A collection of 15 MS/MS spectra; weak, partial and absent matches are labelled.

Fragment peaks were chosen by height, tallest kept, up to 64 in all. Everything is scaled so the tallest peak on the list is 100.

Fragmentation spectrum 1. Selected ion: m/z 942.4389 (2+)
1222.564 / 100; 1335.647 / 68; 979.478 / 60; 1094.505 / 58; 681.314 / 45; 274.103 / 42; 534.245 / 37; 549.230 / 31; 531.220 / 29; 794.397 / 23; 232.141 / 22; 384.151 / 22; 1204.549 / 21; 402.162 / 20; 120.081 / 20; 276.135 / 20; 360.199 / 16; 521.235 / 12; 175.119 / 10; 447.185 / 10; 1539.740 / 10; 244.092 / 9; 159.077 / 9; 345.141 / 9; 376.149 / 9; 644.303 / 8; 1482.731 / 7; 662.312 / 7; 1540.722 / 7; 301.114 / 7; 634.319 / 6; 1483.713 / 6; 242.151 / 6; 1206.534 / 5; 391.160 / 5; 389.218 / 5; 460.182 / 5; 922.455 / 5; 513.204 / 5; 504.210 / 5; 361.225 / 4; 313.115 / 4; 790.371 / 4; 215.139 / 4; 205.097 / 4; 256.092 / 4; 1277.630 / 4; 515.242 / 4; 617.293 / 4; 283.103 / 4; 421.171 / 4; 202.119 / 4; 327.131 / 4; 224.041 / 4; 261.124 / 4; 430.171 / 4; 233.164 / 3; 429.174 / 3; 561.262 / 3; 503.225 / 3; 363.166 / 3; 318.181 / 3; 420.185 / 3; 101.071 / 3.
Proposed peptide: TGDAGFIQDGQIFC[+71.0371]QGR [very likely, 90%]
Observed mass: 1882.863 Da
Ions assigned:
* 101.071 = imm Q
* 120.081 = imm F
* 159.077 = b2
* 175.119 = y1
* 205.097 = int(GF)
* 232.141 = y2
* 242.151 = int(IQ)
* 244.092 = int(QD)
* 256.092 = b3-H2O
* 274.103 = b3
* 276.135 = int(AGF)
* 301.114 = int(QDG)
* 318.181 = int(GFI)
* 327.131 = b4-H2O
* 345.141 = b4
* 360.199 = y3
* 384.151 = b5-H2O
* 389.218 = int(FIQ)
* 391.160 = int(DAGF)
* 402.162 = b5
* 429.174 = int(QDGQ)
* 521.235 = a6
* 531.220 = b6-H2O
* 534.245 = y4
* 549.230 = b6
* 634.319 = a7
* 644.303 = b7-H2O
* 662.312 = b7
* 681.314 = y5
* 790.371 = b8
* 794.397 = y6
* 922.455 = y7
* 979.478 = y8
* 1094.505 = y9
* 1204.549 = y10-H2O
* 1222.564 = y10
* 1335.647 = y11
* 1539.740 = y13

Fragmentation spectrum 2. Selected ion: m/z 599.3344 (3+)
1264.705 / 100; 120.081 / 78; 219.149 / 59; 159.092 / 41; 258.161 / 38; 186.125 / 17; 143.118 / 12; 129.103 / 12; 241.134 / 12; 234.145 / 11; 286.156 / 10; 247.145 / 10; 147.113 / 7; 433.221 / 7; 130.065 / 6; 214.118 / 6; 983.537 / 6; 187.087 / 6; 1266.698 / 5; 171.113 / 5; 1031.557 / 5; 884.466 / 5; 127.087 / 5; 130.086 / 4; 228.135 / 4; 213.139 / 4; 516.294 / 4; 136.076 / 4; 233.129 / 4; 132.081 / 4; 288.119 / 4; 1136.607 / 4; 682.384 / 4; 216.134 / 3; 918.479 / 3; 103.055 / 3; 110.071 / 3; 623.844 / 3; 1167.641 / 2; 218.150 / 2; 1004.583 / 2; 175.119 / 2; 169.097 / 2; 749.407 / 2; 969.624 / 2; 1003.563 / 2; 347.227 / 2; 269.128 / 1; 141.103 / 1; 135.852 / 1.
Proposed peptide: FVWVPYVRPGFTLSK [near certain, 99%]
Bonds covered: 9 of 14 | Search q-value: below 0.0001 | Observed mass: 1794.981 Da | Order not fixed by the main ion series: F1-V2, V7-R8, P9-T12
Ions assigned:
* 120.081 = imm F
* 129.103 = y1-H2O
* 130.086 = y1-NH3
* 136.076 = imm Y
* 147.113 = y1
* 159.092 = imm W
* 216.134 = y2-H2O
* 219.149 = a2
* 234.145 = y2
* 247.145 = b2
* 258.161 = int(VW-CO)
* 286.156 = int(VW)
* 347.227 = y3
* 433.221 = b3
* 623.844 = y11-H2O²⁺
* 682.384 = y12²⁺
* 749.407 = y7
* 1004.583 = y9
* 1167.641 = y10
* 1264.705 = y11

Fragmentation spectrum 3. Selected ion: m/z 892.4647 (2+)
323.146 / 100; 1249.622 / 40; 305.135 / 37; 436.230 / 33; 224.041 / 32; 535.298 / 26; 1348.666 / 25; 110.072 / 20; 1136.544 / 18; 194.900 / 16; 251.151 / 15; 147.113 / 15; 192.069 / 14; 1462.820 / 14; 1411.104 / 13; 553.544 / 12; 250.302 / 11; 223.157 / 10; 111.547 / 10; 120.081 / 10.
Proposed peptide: GQHIVLDVEDGEFVVK [very likely, 90%]
Bonds covered: 5 of 15 | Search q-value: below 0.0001 | Observed mass: 1782.915 Da | Order not fixed by the main ion series: G1-H3, D7-V15
Ions assigned:
* 110.072 = imm H
* 120.081 = imm F
* 147.113 = y1
* 223.157 = int(HI-CO)
* 251.151 = int(HI)
* 305.135 = b3-H2O
* 323.146 = b3
* 436.230 = b4
* 535.298 = b5
* 1136.544 = y10
* 1249.622 = y11

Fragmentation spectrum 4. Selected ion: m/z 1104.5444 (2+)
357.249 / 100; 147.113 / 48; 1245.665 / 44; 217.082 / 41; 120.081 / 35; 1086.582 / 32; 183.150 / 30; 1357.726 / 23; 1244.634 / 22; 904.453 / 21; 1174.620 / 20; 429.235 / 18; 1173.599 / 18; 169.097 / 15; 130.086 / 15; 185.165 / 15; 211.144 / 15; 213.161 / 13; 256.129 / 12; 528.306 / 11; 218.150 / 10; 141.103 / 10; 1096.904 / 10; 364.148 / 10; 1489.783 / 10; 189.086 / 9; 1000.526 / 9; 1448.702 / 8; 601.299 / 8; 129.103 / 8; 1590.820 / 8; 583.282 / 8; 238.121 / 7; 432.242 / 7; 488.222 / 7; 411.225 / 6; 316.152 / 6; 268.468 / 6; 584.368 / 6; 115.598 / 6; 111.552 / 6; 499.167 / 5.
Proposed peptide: SEFPASTMIASGGLQDALDVAK [very likely, 90%]
Bonds covered: 9 of 21 | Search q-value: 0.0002 | Observed mass: 2207.074 Da | Order not fixed by the main ion series: S1-E2, P4-M8, G12-L18, D19-V20
Ions assigned:
* 120.081 = imm F
* 129.103 = y1-H2O
* 130.086 = y1-NH3
* 147.113 = y1
* 189.086 = a2
* 217.082 = b2
* 218.150 = y2
* 256.129 = int(PAS)
* 364.148 = b3
* 432.242 = y4
* 528.306 = y5-NH3
* 601.299 = int(PASTMI)
* 1086.582 = y11
* 1173.599 = y12
* 1244.634 = y13
* 1357.726 = y14

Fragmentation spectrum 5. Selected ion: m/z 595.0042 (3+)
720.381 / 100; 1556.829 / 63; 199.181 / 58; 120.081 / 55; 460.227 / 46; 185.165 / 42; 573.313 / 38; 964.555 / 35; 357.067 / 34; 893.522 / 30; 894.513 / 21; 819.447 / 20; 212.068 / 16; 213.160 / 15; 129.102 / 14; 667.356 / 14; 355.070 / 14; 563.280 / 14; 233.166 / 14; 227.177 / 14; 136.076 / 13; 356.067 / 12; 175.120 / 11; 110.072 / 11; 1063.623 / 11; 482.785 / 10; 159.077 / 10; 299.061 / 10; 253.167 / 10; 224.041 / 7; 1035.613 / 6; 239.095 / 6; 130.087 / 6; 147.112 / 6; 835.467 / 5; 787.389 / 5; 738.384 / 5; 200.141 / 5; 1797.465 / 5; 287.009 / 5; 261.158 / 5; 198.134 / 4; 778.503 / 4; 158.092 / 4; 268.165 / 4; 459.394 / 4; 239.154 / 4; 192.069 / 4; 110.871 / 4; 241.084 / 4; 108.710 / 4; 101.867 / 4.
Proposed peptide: LIIRPGQDAVFLNNGR [near certain, 99%]
Bonds covered: 9 of 15 | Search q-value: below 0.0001 | Observed mass: 1781.991 Da | Order not fixed by the main ion series: I3-Q7, N13-G15
Ions assigned:
* 120.081 = imm F
* 158.092 = y1-NH3
* 175.120 = y1
* 199.181 = a2
* 227.177 = b2
* 233.166 = int(FL-CO)
* 261.158 = int(FL)
* 460.227 = y4
* 482.785 = b9²⁺
* 573.313 = y5
* 720.381 = y6
* 778.503 = b7
* 819.447 = y7
* 835.467 = y15²⁺
* 893.522 = b8
* 964.555 = b9
* 1063.623 = b10
* 1556.829 = y14

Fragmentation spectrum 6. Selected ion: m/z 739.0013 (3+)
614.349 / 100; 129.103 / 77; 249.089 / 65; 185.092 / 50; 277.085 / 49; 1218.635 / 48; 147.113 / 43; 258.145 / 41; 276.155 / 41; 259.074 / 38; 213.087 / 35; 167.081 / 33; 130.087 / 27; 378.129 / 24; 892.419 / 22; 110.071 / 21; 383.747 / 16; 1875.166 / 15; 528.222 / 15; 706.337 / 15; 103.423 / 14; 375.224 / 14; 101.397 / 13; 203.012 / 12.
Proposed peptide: M[Oxidation]ETNEQTM[Oxidation]PTKYDPAAVEK [very likely, 90%]
Bonds covered: 7 of 18 | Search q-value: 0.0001 | Observed mass: 2213.982 Da | Order not fixed by the main ion series: M1-E2, N4-M8, P9-D13, P14-A16
Ions assigned:
* 129.103 = y1-H2O
* 130.087 = y1-NH3
* 147.113 = y1
* 213.087 = b2-CH4SO
* 249.089 = a2
* 258.145 = y2-H2O
* 259.074 = b2-H2O
* 276.155 = y2
* 277.085 = b2
* 375.224 = y3
* 378.129 = b3
* 614.349 = y6
* 1218.635 = y11

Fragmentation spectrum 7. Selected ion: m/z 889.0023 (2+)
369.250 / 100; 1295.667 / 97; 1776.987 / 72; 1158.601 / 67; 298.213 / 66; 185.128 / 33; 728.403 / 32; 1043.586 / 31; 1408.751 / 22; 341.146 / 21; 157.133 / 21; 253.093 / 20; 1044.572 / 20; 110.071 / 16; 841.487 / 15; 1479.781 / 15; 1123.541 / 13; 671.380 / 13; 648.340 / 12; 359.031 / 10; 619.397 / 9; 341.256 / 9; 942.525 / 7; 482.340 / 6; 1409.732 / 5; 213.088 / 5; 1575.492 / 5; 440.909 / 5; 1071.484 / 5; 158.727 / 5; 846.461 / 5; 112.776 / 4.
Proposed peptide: AIIAIHDTTLGPALGGTR [near certain, 99%]
Bonds covered: 10 of 17 | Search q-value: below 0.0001 | Observed mass: 1775.990 Da | Order not fixed by the main ion series: A1-I2, P12-R18
Ions assigned:
* 110.071 = imm H
* 157.133 = a2
* 185.128 = b2
* 253.093 = int(HD)
* 298.213 = b3
* 341.256 = a4
* 369.250 = b4
* 482.340 = b5
* 619.397 = b6
* 648.340 = y13²⁺
* 671.380 = y7
* 728.403 = y8
* 841.487 = y9
* 942.525 = y10
* 1043.586 = y11
* 1158.601 = y12
* 1295.667 = y13
* 1408.751 = y14
* 1479.781 = y15
* 1776.987 = prec

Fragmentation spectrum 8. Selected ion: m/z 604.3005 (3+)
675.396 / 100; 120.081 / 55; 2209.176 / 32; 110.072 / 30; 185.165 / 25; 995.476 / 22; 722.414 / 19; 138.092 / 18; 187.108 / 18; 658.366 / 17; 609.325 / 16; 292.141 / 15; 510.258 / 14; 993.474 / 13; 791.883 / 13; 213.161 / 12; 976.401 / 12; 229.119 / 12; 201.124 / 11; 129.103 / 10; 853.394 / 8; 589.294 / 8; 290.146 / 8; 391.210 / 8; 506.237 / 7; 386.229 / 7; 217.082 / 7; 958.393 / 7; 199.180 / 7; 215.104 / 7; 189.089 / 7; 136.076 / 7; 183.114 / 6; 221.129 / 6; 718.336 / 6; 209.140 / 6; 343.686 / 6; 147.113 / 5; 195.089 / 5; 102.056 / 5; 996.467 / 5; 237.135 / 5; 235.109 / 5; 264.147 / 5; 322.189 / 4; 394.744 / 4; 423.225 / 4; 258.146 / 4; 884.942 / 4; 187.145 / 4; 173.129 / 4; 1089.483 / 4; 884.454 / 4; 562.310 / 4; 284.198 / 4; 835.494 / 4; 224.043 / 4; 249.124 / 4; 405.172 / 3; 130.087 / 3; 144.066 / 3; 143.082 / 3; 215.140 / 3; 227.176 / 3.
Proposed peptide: TDGTHSETFIIVSFEK [very likely, 90%]
Bonds covered: 7 of 15 | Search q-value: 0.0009 | Observed mass: 1809.880 Da | Order not fixed by the main ion series: T1-D2, G3-F9, F14-E15
Ions assigned:
* 102.056 = imm E
* 110.072 = imm H
* 120.081 = imm F
* 129.103 = y1-H2O
* 130.087 = y1-NH3
* 147.113 = y1
* 189.089 = a2
* 217.082 = b2
* 258.146 = y2-H2O
* 423.225 = y3
* 510.258 = y4
* 609.325 = y5
* 722.414 = y6
* 835.494 = y7
* 958.393 = b9-H2O
* 976.401 = b9
* 1089.483 = b10

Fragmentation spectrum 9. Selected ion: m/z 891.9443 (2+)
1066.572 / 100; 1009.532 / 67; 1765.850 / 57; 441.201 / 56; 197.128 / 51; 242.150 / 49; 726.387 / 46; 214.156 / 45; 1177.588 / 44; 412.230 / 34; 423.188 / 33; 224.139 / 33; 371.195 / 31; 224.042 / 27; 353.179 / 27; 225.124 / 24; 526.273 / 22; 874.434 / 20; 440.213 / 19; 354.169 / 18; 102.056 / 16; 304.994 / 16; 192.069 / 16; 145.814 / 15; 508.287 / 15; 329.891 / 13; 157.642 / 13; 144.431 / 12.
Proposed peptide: QLESMQGPSVTVNHQK [very likely, 90%]
Bonds covered: 7 of 15 | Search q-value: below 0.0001 | Observed mass: 1781.874 Da | Order not fixed by the main ion series: Q1-L2, S4-Q6, P8-V10, T11-V12, H14-K16
Ions assigned:
* 102.056 = imm E
* 214.156 = a2
* 224.139 = b2-H2O
* 225.124 = b2-NH3
* 242.150 = b2
* 353.179 = b3-H2O
* 354.169 = b3-NH3
* 371.195 = b3
* 412.230 = y3
* 440.213 = b4-H2O
* 441.201 = b4-NH3
* 526.273 = y4
* 726.387 = y6
* 1009.532 = y9
* 1066.572 = y10
* 1177.588 = y11-NH3

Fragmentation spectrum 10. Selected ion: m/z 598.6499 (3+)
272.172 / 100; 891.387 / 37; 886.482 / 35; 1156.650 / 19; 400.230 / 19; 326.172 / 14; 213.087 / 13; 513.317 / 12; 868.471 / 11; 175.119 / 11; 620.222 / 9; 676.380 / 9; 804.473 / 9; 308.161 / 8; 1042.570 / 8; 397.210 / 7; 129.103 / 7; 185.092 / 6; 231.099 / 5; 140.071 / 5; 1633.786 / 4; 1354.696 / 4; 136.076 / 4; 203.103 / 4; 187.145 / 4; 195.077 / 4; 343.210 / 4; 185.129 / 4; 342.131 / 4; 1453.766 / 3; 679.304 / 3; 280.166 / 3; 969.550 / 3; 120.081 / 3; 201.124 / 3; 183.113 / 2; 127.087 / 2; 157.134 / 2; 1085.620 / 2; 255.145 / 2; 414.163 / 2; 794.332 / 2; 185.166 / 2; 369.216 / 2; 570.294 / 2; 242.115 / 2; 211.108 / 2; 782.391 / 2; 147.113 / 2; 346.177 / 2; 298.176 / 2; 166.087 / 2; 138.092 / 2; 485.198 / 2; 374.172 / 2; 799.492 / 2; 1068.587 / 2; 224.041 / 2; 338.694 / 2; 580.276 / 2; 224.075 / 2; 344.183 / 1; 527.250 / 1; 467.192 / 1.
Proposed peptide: GPSVVDVM[Oxidation]TAGAHGVPRK [toss-up, 60%] / another sequence or form [toss-up, 40%]
Observed mass: 1792.928 Da
Ions assigned:
* 127.087 = a2
* 129.103 = y1-H2O
* 147.113 = y1
* 242.115 = b3
* 338.694 = y6-NH3²⁺
* 676.380 = y6-NH3
* 1354.696 = y13
* 1453.766 = y14

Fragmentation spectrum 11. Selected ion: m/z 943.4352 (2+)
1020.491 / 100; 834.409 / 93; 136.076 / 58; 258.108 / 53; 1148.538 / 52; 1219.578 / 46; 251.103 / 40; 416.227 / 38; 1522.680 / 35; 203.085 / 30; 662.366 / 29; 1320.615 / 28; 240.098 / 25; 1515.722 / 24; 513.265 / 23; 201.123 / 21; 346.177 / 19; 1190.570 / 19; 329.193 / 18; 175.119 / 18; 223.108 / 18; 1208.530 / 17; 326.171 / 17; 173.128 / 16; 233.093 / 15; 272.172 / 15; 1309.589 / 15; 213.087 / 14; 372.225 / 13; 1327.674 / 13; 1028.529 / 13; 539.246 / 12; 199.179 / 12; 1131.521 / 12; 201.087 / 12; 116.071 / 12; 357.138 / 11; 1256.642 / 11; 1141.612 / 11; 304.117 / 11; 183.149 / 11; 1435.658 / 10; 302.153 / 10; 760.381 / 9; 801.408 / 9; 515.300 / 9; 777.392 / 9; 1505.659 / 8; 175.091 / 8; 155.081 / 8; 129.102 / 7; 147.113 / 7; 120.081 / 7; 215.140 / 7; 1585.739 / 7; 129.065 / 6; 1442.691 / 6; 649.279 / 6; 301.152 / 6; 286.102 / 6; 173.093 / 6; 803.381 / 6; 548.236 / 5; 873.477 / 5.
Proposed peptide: YSISDTAQWGDFVSGPR [near certain, 99%]
Bonds covered: 15 of 16 | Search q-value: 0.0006 | Observed mass: 1884.856 Da | Order not fixed by the main ion series: Y1-S2
Ions assigned:
* 120.081 = imm F
* 136.076 = imm Y
* 155.081 = int(GP)
* 173.093 = int(TA)
* 173.128 = int(SI-CO)
* 175.119 = y1
* 201.123 = int(SI)
* 223.108 = a2
* 233.093 = b2-H2O
* 251.103 = b2
* 272.172 = y2
* 286.102 = int(SDT-H2O)
* 301.152 = int(TAQ)
* 304.117 = int(SDT)
* 329.193 = y3
* 346.177 = b3-H2O
* 416.227 = y4
* 515.300 = y5
* 548.236 = b5-H2O
* 649.279 = b6-H2O
* 662.366 = y6
* 777.392 = y7
* 834.409 = y8
* 1020.491 = y9
* 1131.521 = y10-NH3
* 1148.538 = y10
* 1219.578 = y11
* 1320.615 = y12
* 1435.658 = y13
* 1505.659 = y14-NH3
* 1522.680 = y14

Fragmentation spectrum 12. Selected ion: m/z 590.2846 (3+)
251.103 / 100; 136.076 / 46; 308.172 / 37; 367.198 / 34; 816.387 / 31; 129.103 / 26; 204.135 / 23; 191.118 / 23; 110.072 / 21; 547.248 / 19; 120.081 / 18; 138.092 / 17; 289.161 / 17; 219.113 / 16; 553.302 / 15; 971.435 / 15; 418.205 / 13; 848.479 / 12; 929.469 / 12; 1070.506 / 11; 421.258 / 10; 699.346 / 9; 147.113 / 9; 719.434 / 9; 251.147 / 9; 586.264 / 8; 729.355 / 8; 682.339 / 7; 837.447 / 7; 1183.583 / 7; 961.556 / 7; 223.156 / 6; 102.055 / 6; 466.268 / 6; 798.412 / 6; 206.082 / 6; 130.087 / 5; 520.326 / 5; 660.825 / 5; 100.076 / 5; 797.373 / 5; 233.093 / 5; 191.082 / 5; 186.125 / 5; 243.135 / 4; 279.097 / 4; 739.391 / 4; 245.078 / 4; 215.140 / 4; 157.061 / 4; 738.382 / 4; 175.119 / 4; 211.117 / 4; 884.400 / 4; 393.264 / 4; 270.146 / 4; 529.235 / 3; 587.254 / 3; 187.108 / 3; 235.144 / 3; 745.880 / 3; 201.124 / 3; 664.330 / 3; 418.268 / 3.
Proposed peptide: DYGLHIVSSDESVYGK [near certain, 99%]
Bonds covered: 13 of 15 | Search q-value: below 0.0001 | Observed mass: 1767.832 Da | Order not fixed by the main ion series: D1-Y2, G3-L4
Ions assigned:
* 102.055 = imm E
* 110.072 = imm H
* 129.103 = y1-H2O
* 130.087 = y1-NH3
* 136.076 = imm Y
* 147.113 = y1
* 186.125 = y2-H2O
* 187.108 = y2-NH3
* 204.135 = y2
* 245.078 = int(DE)
* 251.103 = a2
* 279.097 = b2
* 308.172 = int(GLH)
* 367.198 = y3
* 421.258 = int(GLHI)
* 466.268 = y4
* 553.302 = y5
* 586.264 = b5
* 660.825 = y12²⁺
* 664.330 = y6-H2O
* 682.339 = y6
* 699.346 = b6
* 745.880 = y14²⁺
* 797.373 = y7
* 798.412 = b7
* 884.400 = y8
* 971.435 = y9
* 1070.506 = y10
* 1183.583 = y11

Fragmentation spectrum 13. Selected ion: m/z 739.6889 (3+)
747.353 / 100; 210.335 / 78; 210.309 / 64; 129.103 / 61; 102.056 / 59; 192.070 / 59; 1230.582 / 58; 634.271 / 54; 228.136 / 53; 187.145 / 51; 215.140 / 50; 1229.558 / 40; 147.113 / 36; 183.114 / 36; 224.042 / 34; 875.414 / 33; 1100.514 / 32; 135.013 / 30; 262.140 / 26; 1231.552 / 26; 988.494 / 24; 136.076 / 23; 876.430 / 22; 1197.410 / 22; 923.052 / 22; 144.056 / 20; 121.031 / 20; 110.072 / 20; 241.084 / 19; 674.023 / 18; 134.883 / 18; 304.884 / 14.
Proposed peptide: LNTDRELEEELQINEEDK [very likely, 90%]
Bonds covered: 8 of 17 | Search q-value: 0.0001 | Observed mass: 2216.045 Da | Order not fixed by the main ion series: L1-N2, T3-E9, N14-E16
Ions assigned:
* 102.056 = imm E
* 129.103 = y1-H2O
* 147.113 = y1
* 228.136 = b2
* 262.140 = y2
* 634.271 = y5
* 747.353 = y6
* 875.414 = y7
* 988.494 = y8
* 1100.514 = b9
* 1229.558 = b10

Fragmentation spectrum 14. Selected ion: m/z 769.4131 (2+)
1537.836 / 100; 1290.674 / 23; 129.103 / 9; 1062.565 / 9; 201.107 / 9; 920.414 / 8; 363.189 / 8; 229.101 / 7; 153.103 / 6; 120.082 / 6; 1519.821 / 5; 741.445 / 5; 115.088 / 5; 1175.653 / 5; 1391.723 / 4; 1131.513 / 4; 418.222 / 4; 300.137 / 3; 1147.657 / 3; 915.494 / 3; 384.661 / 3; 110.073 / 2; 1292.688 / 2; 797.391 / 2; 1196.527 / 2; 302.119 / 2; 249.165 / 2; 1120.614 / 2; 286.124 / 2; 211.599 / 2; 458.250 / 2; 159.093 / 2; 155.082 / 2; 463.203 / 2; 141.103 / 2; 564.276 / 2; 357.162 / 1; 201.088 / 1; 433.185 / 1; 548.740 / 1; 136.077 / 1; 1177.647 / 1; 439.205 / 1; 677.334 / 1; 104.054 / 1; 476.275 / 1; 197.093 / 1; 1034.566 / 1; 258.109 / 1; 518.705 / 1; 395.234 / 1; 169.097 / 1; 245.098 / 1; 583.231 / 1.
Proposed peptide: FNRPIIC[+71.0371]FIDTK [very likely, 90%]
Observed mass: 1536.812 Da
Ions assigned:
* 120.082 = imm F
* 129.103 = y1-H2O
* 363.189 = y3
* 418.222 = b3
* 458.250 = b7²⁺
* 476.275 = y4
* 741.445 = b6
* 797.391 = y6
* 915.494 = b7
* 1034.566 = a8
* 1062.565 = b8
* 1120.614 = y9
* 1147.657 = a9
* 1175.653 = b9
* 1290.674 = b10
* 1391.723 = b11
* 1537.836 = prec

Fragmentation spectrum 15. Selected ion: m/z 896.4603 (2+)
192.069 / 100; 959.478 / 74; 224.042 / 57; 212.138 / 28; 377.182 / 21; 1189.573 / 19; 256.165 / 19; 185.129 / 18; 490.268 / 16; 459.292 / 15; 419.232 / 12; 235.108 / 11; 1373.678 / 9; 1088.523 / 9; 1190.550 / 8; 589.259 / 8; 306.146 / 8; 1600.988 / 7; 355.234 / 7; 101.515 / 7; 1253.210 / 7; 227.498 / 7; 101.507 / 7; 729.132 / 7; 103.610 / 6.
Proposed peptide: IAAYALTEPGSGSDALGAK [very likely, 90%]
Bonds covered: 8 of 18 | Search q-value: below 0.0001 | Observed mass: 1790.906 Da | Order not fixed by the main ion series: I1-A2, P9-D14, A15-K19
Ions assigned:
* 185.129 = b2
* 256.165 = b3
* 306.146 = int(AAY)
* 377.182 = int(AAYA)
* 419.232 = b4
* 459.292 = y5
* 490.268 = b5
* 959.478 = y11
* 1088.523 = y12
* 1189.573 = y13
* 1373.678 = y15

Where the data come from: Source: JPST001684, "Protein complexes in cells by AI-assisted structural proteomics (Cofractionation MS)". The sample material stems from Bacillus subtilis subsp. subtilis str. 168. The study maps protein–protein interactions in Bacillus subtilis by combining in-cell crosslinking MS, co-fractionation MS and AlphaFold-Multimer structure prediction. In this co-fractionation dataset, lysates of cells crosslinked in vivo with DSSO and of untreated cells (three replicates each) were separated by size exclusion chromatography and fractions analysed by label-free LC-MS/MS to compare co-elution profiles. Digestion enzyme: trypsin. MS used: Q Exactive.